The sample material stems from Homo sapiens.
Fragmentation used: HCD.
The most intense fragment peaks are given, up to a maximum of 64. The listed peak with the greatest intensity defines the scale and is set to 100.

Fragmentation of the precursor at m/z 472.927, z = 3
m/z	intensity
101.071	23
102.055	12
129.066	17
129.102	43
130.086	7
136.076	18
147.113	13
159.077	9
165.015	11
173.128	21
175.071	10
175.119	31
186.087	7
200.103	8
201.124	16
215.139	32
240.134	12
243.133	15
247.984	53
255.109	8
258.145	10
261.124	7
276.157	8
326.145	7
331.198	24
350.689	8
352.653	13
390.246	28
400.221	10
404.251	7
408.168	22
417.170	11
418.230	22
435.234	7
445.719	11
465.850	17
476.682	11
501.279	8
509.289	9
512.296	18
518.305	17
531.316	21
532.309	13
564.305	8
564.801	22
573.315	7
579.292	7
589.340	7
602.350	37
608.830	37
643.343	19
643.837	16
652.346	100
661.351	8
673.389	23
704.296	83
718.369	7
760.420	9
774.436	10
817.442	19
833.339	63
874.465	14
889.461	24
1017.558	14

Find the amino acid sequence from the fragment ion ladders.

The precursor at m/z 472.927 with charge 3+ has a neutral mass of 1415.759 Da.

In the y series, reading runs from the C-terminus and begins at water plus a proton (19.018):
y1 147.113: +128.095 = K
y2 276.157: +129.044 = E
y3 404.251: +128.094 = K
y4 532.309: +128.058 = Q
y5 661.351: +129.042 = E
y6 774.436: +113.085 = L/I
y7 889.461: +115.025 = D
y8 1017.558: +128.097 = K
Last y ion to MH+: 399.21 = an unresolved gap

b ions: N-terminus first, starting mass one proton (1.007):
b2 201.124: +200.117 = possibly L/I + S, or T + V
b4 400.221: +199.097 = possibly A + Q
b6 643.343: +243.122 = possibly D + K, or R + S

Reading, N- to C-terminus: <200.117><199.097>KDLEQKEK (unresolved stretches are given as masses). Each L may be isoleucine.

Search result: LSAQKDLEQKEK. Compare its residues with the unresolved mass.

LS accounts for the 200.117 gap (calc. 200.116).
AQ accounts for the 199.097 gap (calc. 199.096).
The peptide's calculated mass is 1415.762 Da.

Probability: 0.99
Fragment annotation: {"101.071": "imm. Q", "102.055": "imm. E", "129.102": "y1-H2O", "130.086": "y1-NH3", "147.113": "y1", "173.128": "a2", "201.124": "b2", "258.145": "y2-H2O", "276.157": "y2", "400.221": "b4", "404.251": "y3", "435.234": "y11^3+", "532.309": "y4", "564.305": "y9-H2O^2+", "564.801": "y9-NH3^2+", "573.315": "y9^2+", "608.830": "y10^2+", "643.343": "b6", "643.837": "y11-NH3^2+", "652.346": "y11^2+", "661.351": "y5", "774.436": "y6", "889.461": "y7", "1017.558": "y8"}